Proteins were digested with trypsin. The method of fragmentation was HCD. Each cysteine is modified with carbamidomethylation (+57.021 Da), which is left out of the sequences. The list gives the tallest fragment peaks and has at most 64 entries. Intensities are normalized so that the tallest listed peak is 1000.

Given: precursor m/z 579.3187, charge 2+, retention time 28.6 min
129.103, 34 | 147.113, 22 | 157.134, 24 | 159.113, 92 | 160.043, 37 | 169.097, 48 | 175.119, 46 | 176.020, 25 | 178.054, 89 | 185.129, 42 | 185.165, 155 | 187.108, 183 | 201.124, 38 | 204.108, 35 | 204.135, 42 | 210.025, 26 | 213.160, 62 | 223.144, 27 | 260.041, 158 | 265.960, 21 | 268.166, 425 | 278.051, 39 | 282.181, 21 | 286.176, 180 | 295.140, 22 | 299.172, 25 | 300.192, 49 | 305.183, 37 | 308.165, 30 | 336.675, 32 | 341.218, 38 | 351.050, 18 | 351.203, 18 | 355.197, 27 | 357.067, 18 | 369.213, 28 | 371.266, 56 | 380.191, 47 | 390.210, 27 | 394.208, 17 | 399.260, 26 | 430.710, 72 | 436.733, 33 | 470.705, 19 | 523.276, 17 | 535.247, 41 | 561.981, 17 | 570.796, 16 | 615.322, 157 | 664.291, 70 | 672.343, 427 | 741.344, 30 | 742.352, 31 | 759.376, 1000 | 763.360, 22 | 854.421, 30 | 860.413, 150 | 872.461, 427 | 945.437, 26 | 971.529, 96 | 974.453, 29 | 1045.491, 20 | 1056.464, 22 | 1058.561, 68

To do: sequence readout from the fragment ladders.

For precursor m/z 579.3187 and charge 2+: neutral mass 1156.623 Da.

The y ions, taken from the C-terminus, build up from water plus a proton (19.018):
y1 175.119: +156.101 = R
y3 390.210: +215.091 = a gap that may be N + T, or Q + S (this step gives no order)
y5 615.322: +225.112 = a gap that may be P + Q (this step gives no order)
y6 672.343: +57.021 = G
y7 759.376: +87.033 = S
y8 872.461: +113.085 = L/I
y9 971.529: +99.068 = V
y10 1058.561: +87.032 = S
Interval from the last y ion to the full peptide (MH+): 99.07 = V

From the N-terminus, the b series, with one proton (1.007) as its origin:
b2 187.108: +186.101 = a gap that may be S + V (this step gives no order)
b3 286.176: +99.068 = V
b4 399.260: +113.084 = L/I

Together the steps give VSVLSG[225.112 Da][215.091 Da]R, with each open stretch written as its mass. L is written for L/I.

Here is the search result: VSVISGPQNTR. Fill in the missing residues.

PQ weighs 225.111, for the gap of 225.112.
NT weighs 215.091, for the gap of 215.091.
Peptide mass: 1156.620 Da (calculated).

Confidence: 0.99
Peak labels:
a2	159.113
b2-H2O	169.097
y1	175.119
internal VI-CO	185.165
b2	187.108
internal IS	201.124
internal VI	213.160
b3-H2O	268.166
internal SVI-H2O	282.181
b3	286.176
internal SVI	300.192
y5 2+	308.165
y6 2+	336.675
internal ISGP	355.197
a4	371.266
y7 2+	380.191
y3	390.210
b4	399.260
y8 2+	436.733
y5	615.322
y6	672.343
y7-NH3	742.352
y7	759.376
y8	872.461
y9	971.529
y10	1058.561